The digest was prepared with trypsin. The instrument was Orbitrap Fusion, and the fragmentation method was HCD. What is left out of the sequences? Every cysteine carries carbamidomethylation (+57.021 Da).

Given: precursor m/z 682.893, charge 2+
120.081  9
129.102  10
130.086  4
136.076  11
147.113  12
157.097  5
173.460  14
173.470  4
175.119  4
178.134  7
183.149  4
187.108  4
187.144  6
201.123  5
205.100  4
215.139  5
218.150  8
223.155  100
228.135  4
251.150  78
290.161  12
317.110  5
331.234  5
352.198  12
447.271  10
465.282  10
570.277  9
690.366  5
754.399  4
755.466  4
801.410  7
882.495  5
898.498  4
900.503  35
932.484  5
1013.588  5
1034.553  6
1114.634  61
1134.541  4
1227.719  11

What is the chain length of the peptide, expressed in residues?
A total of 12 residues.

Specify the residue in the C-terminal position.
K = lysine.

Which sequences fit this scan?
HITLPLTEELAK
How sure: near certain
Alternative assignments: nothing close

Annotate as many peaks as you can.
| m/z | ion |
|---|---|
| 129.102 | y1-H2O |
| 130.086 | y1-NH3 |
| 147.113 | y1 |
| 187.144 | int. IT-CO |
| 201.123 | y2-NH3 |
| 215.139 | int. IT |
| 218.150 | y2 |
| 223.155 | a2 |
| 251.150 | b2 |
| 331.234 | y3 |
| 352.198 | b3 |
| 447.271 | b4-H2O |
| 465.282 | b4 |
| 570.277 | int. PLTEE |
| 690.366 | y6 |
| 882.495 | y8-H2O |
| 900.503 | y8 |
| 1013.588 | y9 |
| 1034.553 | b9 |
| 1114.634 | y10 |
| 1227.719 | y11 |

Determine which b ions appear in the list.
b2, b3, b4 and b9.

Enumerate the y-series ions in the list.
y1, y2, y3, y6, y8, y9, y10 and y11.

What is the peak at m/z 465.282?
That's b4 at m/z 465.282, in other words the first 4 residues (HITL), charge 1+.